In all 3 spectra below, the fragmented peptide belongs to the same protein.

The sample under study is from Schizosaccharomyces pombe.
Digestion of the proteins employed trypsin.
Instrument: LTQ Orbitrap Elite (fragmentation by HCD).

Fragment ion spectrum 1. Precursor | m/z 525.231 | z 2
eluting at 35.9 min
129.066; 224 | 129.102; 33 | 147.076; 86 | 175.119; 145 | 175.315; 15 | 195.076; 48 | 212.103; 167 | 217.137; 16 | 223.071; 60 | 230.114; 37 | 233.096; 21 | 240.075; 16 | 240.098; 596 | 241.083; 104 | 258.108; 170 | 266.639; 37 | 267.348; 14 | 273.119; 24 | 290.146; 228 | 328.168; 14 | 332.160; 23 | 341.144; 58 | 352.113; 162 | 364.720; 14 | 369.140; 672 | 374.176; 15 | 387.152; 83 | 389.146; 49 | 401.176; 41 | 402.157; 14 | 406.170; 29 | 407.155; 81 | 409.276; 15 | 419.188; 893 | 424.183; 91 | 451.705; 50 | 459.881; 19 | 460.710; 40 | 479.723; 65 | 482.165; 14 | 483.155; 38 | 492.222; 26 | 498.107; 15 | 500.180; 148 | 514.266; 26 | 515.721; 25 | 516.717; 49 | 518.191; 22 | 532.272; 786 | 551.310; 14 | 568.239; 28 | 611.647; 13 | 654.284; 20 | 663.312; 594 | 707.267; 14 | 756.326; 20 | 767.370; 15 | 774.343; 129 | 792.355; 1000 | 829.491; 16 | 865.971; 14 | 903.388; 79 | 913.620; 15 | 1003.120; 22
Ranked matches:
1. EQEMIEDR (almost certain, 99%)
Peak annotations: 175.119: y1+, 230.114: a2+, 240.098: b2-H2O+, 241.083: b2-NH3+, 258.108: b2+, 266.639: y4++, 273.119: y2-NH3+, 290.146: y2+, 332.160: y5++, 369.140: b3-H2O+, 374.176: int EMI, 387.152: b3+, 389.146: int QEM, 401.176: y3-H2O+, 402.157: y3-NH3+, 419.188: y3+, 451.705: y7-H2O++, 460.710: y7++, 500.180: b4-H2O+, 514.266: y4-H2O+, 516.717: parent-NH3++, 518.191: b4+, 532.272: y4+, 663.312: y5+, 774.343: y6-H2O+, 792.355: y6+, 903.388: y7-NH3+

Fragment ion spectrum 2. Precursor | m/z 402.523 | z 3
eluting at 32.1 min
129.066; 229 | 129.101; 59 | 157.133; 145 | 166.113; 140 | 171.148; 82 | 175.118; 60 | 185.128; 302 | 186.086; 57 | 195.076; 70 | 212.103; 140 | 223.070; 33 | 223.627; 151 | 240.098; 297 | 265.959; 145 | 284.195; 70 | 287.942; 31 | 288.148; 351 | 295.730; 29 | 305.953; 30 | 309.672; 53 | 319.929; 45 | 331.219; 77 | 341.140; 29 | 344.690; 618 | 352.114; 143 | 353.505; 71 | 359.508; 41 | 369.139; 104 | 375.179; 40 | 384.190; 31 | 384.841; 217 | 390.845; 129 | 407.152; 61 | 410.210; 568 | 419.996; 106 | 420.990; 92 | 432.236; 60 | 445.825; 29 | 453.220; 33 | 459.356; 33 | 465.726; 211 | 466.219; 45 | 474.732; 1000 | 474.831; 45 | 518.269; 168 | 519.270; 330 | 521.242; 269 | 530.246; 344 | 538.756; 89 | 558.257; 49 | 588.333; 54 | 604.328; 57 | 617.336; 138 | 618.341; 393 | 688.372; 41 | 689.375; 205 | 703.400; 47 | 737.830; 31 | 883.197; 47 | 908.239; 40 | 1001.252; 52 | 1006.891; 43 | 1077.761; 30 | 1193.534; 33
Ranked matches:
1. EQEMIEDRR (almost certain, 99%)
Peak annotations: 166.113: y2++, 175.118: y1+, 223.627: y3++, 240.098: b2-H2O+, 288.148: y4++, 331.219: y2+, 344.690: y5++, 359.508: y8+++, 369.139: b3-H2O+, 410.210: y6++, 465.726: y7-H2O++, 466.219: y7-NH3++, 474.732: y7++, 530.246: y8-NH3++, 538.756: y8++, 558.257: y4-NH3+, 688.372: y5+

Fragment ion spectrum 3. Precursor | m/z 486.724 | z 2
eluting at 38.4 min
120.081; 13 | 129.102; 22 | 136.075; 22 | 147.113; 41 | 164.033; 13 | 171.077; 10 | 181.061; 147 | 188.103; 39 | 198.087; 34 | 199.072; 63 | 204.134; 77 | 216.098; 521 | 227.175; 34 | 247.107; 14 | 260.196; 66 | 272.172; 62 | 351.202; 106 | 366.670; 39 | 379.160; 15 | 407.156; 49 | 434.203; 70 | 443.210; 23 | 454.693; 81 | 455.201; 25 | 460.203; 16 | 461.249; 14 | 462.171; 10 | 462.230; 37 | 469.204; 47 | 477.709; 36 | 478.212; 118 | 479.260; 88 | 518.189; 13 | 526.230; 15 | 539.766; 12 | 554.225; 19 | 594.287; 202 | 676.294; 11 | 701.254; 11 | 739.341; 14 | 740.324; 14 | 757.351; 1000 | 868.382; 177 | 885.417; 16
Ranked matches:
1. SQYDQFGK (almost certain, 99%)
Peak annotations: 120.081: imm. F, 129.102: y1-H2O+, 136.075: imm. Y, 147.113: y1+, 188.103: a2+, 198.087: b2-H2O+, 199.072: b2-NH3+, 204.134: y2+, 216.098: b2+, 351.202: y3+, 379.160: b3+, 407.156: int QYD, 434.203: y7-H2O++, 443.210: y7++, 461.249: y4-H2O+, 462.230: y4-NH3+, 478.212: parent-NH3++, 479.260: y4+, 554.225: int YDQF, 594.287: y5+, 739.341: y6-H2O+, 740.324: y6-NH3+, 757.351: y6+, 868.382: y7-NH3+, 885.417: y7+

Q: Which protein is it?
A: Uncharacterized J domain-containing protein C4H3.01 (SPAC4H3.01, Q10209).

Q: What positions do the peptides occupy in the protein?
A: SQYDQFGK (68-75), EQEMIEDR (166-173), EQEMIEDRR (166-174).

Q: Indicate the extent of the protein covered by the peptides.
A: 17 out of 392 residues (4%).